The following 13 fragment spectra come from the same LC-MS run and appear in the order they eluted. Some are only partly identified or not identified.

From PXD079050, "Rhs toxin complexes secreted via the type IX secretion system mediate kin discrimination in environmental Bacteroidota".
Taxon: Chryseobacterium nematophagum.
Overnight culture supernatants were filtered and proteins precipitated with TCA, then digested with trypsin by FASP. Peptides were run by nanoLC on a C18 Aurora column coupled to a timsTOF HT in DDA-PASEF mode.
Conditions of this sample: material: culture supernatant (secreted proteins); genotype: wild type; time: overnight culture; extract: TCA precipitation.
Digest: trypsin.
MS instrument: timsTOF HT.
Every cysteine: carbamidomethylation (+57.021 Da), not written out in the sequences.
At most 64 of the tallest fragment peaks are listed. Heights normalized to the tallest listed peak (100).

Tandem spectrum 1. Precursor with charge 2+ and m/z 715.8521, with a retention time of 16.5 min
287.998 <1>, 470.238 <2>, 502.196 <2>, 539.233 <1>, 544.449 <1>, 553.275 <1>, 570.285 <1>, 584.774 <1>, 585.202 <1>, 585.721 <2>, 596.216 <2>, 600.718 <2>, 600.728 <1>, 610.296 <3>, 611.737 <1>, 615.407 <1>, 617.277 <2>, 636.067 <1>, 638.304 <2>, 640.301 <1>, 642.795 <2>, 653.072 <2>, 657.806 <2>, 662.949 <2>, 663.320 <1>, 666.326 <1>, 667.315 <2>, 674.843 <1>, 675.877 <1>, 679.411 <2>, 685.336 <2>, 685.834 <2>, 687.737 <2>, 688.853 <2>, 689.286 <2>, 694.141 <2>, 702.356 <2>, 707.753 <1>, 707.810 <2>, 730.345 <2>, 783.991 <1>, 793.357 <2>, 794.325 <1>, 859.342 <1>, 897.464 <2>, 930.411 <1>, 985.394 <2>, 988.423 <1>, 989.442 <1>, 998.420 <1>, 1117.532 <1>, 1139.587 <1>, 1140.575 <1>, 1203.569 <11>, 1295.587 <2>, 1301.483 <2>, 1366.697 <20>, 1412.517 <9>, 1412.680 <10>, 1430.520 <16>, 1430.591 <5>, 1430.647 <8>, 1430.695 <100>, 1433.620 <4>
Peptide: VQSKEELM[+15.9949]HADK 90%
From protein: Ferritin (D1631_01025, A0A3M7LD18)
Order not fixed by the main ion series: S3-K4, H9-D11
Explained peaks: y4 at 470.238, y5 at 617.277, y6 at 730.345, y8 at 988.423, y10 at 1203.569, y11++ at 666.326, b11++ at 642.795, y5-CH4SO at 553.275, y11-NH3++ at 657.806, b8-CH4SO at 897.464, precursor at 1430.695

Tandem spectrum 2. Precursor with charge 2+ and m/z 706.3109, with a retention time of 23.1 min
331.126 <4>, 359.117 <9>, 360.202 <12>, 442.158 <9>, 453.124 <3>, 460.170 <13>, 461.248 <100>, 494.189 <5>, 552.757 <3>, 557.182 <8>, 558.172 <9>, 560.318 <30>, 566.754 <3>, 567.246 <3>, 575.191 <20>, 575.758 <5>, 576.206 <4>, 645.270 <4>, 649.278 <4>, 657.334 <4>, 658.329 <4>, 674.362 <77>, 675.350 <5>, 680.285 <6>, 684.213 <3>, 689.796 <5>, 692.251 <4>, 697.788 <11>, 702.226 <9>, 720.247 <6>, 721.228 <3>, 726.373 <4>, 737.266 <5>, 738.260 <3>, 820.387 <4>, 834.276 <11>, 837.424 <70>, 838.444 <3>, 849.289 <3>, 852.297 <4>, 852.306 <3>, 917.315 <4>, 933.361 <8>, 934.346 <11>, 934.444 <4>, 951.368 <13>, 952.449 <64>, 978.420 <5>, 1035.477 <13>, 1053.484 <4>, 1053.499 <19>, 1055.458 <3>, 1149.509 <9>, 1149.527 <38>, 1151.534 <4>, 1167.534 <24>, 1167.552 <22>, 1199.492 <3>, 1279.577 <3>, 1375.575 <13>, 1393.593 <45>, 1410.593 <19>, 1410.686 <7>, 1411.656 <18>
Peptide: DENTDYNVTANR 99%
From protein: T9SS C-terminal target domain-containing protein (D1632_04700, A0A3M7LCL1)
Order not fixed by the main ion series: D1-E2, A10-R12
Explained peaks: y3 at 360.202, y4 at 461.248, y5 at 560.318, y6 at 674.362, y7 at 837.424, y8 at 952.449, y9 at 1053.499, y10 at 1167.534, b3 at 359.117, b4 at 460.170, b5 at 575.191, b6 at 738.260, b7 at 852.297, b8 at 951.368, y6-NH3 at 657.334, y7-NH3 at 820.387, y8-H2O at 934.444, y9-H2O at 1035.477, y10-H2O at 1149.527, y10-NH3++ at 575.758, y11-NH3 at 1279.577, b4-H2O at 442.158, b5-H2O at 557.182, b5-NH3 at 558.172, b6-H2O at 720.247, b6-NH3 at 721.228, b7-H2O at 834.276, b8-H2O at 933.361, b8-NH3 at 934.346, a3 at 331.126, precursor-NH3++ at 697.788, NTDY internal at 494.189

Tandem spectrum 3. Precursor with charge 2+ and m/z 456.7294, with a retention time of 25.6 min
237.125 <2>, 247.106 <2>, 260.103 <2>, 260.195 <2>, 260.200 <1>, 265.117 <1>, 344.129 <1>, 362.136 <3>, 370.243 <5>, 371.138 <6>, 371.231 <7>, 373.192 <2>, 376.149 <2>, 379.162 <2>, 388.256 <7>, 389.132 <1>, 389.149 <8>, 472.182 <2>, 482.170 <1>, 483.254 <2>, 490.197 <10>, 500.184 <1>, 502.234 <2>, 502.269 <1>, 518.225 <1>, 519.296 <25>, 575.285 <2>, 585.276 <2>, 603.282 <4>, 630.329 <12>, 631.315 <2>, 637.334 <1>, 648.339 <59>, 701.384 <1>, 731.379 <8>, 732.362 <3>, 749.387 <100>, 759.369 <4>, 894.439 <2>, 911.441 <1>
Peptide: YTEMQLK 99%
Order not fixed by the main ion series: L6-K7
Explained peaks: y2 at 260.195, y3 at 388.256, y4 at 519.296, y5 at 648.339, y6 at 749.387, b2 at 265.117, y3-H2O at 370.243, y3-NH3 at 371.231, y4-NH3 at 502.269, y5-H2O at 630.329, y5-NH3 at 631.315, y6-H2O at 731.379, y6-NH3 at 732.362, b2-H2O at 247.106, b3-H2O at 376.149, a2 at 237.125, TEM-H2O internal at 344.129, TEM internal at 362.136, EMQ-H2O internal at 371.138, MQL internal at 373.192, EMQ internal at 389.149, TEMQ internal at 490.197, EMQL internal at 502.234

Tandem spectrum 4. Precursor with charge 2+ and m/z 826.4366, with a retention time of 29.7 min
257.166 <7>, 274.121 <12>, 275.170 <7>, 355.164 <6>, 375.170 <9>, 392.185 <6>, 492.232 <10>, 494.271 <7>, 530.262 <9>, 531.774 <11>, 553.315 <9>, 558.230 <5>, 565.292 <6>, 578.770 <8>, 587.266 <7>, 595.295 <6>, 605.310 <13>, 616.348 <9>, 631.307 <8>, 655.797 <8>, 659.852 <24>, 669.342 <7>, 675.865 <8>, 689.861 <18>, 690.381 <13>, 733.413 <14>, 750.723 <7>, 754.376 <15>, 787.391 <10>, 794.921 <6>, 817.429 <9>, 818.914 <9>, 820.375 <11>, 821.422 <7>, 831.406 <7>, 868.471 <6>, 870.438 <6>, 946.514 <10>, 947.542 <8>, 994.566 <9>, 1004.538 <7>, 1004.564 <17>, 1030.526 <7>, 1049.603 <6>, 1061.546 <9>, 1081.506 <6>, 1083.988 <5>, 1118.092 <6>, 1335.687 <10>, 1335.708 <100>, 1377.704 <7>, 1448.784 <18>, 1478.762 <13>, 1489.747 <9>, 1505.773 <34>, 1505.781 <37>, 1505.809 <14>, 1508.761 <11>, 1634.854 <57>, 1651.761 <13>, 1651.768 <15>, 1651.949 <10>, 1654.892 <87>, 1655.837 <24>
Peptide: CLTQTTTIKITDEK 90%
Order not fixed by the main ion series: C1-L2, Q4-T6, T7-I8, T11-E13
Explained peaks: y4 at 492.232, y5 at 605.310, y6 at 733.413, y8 at 947.542, b2 at 274.121, b3 at 375.170, b13 at 1505.773, b9-NH3 at 1030.526, precursor-H2O++ at 817.429
Probable co-eluting peptide: FGLPDEKIHNNIQK/2 at m/z 826.94, with y2 at 275.170, b5 at 530.262, y11 at 1335.708, y12 at 1448.784, y13 at 1505.809

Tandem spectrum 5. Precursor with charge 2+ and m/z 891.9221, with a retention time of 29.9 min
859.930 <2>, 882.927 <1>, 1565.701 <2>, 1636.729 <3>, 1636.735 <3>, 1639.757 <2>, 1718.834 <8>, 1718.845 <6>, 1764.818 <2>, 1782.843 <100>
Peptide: AAKDETM[+15.9949]KWDMELAK 30%; else AAKDETMKWDM[+15.9949]ELAK 30%; else something else 40%
Explained peaks under the best match: b13 at 1565.701, b14 at 1636.735, precursor-CH4SO++ at 859.930, precursor-H2O++ at 882.927, precursor at 1782.843

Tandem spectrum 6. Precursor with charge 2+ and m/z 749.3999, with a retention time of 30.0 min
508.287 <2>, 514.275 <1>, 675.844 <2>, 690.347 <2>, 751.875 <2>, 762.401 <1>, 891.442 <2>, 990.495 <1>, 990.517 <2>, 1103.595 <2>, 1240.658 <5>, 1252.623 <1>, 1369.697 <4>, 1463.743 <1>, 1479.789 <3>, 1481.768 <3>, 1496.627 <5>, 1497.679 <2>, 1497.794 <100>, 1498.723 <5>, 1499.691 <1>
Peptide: KEHLVEATNTEVK 90%
Order not fixed by the main ion series: A7-E11, V12-K13
Explained peaks: y7 at 762.401, y8 at 891.442, y9 at 990.517, y10 at 1103.595, y11 at 1240.658, y12 at 1369.697, b4 at 508.287, b11 at 1252.623, precursor at 1497.794

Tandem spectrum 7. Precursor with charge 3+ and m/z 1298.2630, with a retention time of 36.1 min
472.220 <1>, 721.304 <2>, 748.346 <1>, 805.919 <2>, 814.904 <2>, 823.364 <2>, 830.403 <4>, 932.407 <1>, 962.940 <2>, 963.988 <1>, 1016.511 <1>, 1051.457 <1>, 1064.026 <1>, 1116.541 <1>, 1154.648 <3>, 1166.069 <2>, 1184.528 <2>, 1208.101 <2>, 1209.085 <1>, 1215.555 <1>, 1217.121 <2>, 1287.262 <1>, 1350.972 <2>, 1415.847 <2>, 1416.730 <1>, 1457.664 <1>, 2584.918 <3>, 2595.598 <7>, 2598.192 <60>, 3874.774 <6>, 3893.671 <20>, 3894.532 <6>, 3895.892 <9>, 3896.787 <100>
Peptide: SKDAAGNVSPSSNTVNVTTLSGGSVTYCSASATNTSDER 60%; else something else 40%
Explained peaks: y6 at 721.304, y10 at 1051.457, b9 at 830.403, b13 at 1215.555, b17++ at 814.904, b24++ at 1116.541, b25++ at 1166.069, b20-NH3++ at 963.988, b23-H2O++ at 1064.026, b26-NH3++ at 1208.101

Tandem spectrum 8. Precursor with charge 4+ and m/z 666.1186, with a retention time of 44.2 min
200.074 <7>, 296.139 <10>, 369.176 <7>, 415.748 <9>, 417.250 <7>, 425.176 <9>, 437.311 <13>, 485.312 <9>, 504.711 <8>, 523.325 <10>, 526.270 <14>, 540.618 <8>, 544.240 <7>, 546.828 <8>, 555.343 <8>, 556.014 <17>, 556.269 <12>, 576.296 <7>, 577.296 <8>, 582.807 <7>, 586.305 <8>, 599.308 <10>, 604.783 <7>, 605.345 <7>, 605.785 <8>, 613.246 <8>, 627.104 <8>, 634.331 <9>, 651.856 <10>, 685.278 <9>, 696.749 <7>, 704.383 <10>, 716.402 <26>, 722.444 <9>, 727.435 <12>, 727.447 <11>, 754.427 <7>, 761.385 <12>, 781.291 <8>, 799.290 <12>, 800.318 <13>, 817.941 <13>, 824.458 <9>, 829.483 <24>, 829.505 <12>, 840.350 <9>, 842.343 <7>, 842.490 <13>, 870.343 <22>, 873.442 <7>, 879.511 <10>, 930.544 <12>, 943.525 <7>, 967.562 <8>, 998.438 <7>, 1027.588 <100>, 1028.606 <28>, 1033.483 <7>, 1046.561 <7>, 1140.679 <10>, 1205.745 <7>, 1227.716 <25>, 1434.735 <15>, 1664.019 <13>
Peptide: SAHEMGADAKPIIISIPTLNGKIER 99%
From protein: T9SS C-terminal target domain-containing protein (D1632_17445, A0A3M7L9E5)
Order not fixed by the main ion series: S1-H3, M5-G6, A7-D8, P11-I12, N20-K22, I23-R25
Explained peaks: y3 at 417.250, y6 at 716.402, y7 at 829.483, y8 at 930.544, y9 at 1027.588, y10 at 1140.679, y11 at 1227.716, y13++ at 727.435, y15 at 1664.019, y15+++ at 555.343, b3 at 296.139, b4 at 425.176, b6 at 613.246, b8 at 799.290, b9 at 870.343, b10 at 998.438, b12++ at 604.783, b14 at 1434.735, b15++ at 761.385, b16++ at 817.941, y11-H2O++ at 605.345, b8-H2O at 781.291, a9 at 842.343, PIII internal at 437.311

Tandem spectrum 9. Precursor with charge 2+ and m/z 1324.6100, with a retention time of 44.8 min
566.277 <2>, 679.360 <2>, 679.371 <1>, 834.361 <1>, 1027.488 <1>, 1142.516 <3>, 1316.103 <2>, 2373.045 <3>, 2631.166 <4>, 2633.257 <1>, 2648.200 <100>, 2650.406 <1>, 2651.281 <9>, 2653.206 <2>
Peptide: YLSYGYSSSQIQEDSFNIGSTSSK 60%; else something else 40%
Explained peaks: y6 at 566.277, y7 at 679.360, y10 at 1027.488, y11 at 1142.516, b7 at 834.361, precursor-NH3++ at 1316.103

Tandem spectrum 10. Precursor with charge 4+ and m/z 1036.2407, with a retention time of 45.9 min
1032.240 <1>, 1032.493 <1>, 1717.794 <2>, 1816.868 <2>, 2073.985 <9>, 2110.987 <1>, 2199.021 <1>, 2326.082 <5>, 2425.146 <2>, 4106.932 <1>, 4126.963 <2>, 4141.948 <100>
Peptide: EGVIRPVGM[+15.9949]EQNNNYVQSGTGYYSYYFPTHDIGITR 60%; else something else 40%
Explained peaks: y18 at 2110.987, y20 at 2326.082, y21 at 2425.146, b15 at 1717.794, b16 at 1816.868, precursor at 4141.948

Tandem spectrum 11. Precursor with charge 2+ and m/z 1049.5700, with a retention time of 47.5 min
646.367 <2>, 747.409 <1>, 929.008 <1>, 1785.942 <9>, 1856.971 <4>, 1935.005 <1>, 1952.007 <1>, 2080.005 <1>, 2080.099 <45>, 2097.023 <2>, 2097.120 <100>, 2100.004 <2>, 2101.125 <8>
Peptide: QIAPHVTSFIETDVTNVVK 90%
From protein: Dihydrolipoamide acetyltransferase component of pyruvate dehydrogenase complex (D1632_11965, A0A3M7L6W7)
Order not fixed by the main ion series: Q1-I2, P4-V6, S8-V18
Explained peaks: y16 at 1785.942, y17 at 1856.971, b6 at 646.367, b7 at 747.409, b18 at 1952.007, b18-NH3 at 1935.005

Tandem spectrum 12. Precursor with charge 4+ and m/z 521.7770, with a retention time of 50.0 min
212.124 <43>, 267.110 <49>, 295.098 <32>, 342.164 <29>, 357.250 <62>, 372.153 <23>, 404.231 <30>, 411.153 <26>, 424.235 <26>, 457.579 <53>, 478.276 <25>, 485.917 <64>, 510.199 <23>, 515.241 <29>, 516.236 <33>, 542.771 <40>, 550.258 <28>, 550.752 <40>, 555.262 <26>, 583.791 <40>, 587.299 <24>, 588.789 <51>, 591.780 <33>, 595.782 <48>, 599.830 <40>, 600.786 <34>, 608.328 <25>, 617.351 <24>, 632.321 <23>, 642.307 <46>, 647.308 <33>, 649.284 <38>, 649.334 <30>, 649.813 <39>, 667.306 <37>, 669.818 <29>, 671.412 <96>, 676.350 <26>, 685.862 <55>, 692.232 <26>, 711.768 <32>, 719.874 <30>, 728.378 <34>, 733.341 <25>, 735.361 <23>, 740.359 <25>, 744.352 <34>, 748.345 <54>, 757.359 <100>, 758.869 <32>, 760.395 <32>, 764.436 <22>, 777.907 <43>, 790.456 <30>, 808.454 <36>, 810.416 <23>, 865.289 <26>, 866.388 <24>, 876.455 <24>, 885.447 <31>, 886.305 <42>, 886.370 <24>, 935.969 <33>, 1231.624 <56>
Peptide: TITDVVSHEFFHTVNPLK 90%
Order not fixed by the main ion series: T1-V5, S7-H8, E9-F10, T13-N15, P16-K18
Explained peaks: y3 at 357.250, y6 at 671.412, y7 at 808.454, y8++ at 478.276, y10 at 1231.624, y12++ at 728.378, y12+++ at 485.917, y13++ at 777.907, y7-H2O at 790.456, y11-NH3++ at 676.350, y15-NH3++ at 876.455

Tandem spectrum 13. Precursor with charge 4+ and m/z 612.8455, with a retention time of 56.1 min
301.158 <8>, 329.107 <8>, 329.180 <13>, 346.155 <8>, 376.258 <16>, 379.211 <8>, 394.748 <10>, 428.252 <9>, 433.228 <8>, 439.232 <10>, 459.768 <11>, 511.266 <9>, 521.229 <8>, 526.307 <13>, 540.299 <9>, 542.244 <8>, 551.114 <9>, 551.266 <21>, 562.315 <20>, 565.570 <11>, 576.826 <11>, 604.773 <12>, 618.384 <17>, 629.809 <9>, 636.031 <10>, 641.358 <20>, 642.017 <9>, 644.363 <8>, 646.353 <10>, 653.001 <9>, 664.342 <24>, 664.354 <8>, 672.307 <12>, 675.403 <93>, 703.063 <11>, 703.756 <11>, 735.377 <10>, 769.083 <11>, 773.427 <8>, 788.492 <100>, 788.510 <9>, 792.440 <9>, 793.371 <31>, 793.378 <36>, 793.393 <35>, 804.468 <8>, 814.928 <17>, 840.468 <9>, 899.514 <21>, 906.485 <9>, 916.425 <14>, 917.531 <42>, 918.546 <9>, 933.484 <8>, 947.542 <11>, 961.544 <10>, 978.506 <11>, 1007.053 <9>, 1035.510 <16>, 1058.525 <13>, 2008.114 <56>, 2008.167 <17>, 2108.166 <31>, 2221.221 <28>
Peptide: GAVNVSQLVKGAYMIEIGEITKK 90%
Order not fixed by the main ion series: G1-V3, S6-L8, V9-Y13, M14-I15, E19-I20, T21-K23
Explained peaks: y3 at 376.258, y5 at 618.384, y6 at 675.403, y7 at 788.492, y7++ at 394.748, y8 at 917.531, y15++ at 840.468, y18 at 2008.114, y19+++ at 703.063, y20 at 2221.221, b13++ at 644.363, y8-H2O at 899.514, SQL internal at 329.180, VSQL internal at 428.252